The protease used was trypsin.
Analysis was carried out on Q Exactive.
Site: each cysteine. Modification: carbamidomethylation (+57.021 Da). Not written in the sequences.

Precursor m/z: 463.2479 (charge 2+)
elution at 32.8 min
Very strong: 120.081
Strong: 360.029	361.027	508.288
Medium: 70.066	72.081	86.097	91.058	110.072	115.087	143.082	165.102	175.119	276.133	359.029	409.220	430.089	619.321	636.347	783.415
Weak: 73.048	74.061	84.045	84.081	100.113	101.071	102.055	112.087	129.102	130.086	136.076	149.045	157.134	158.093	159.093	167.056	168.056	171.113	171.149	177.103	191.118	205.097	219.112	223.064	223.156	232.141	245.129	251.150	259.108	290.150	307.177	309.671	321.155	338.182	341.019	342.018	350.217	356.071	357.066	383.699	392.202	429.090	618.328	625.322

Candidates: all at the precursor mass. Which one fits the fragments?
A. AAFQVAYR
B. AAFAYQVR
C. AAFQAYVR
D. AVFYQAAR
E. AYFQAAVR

AAFQVAYR, labeled A. Matching the b and y ions to the spectrum gives 8 for A, 5 for B, 6 for C, 2 for D and 1 for E.

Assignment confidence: confident
Matched peaks:
imm V: 72.081
imm Q-NH3: 84.045
imm Q: 101.071
imm R-NH3: 112.087
a2: 115.087
imm F: 120.081
imm Y: 136.076
b2: 143.082
y1-NH3: 158.093
internal-VA: 171.113
y1: 175.119
internal-AF-CO: 191.118
internal-AF: 219.112
internal-FQ: 276.133
b3: 290.150
y2-NH3: 321.155
y2: 338.182
y6-NH3 2+: 383.699
y3: 409.220
y4: 508.288
y5-NH3: 619.321
y5: 636.347
y6: 783.415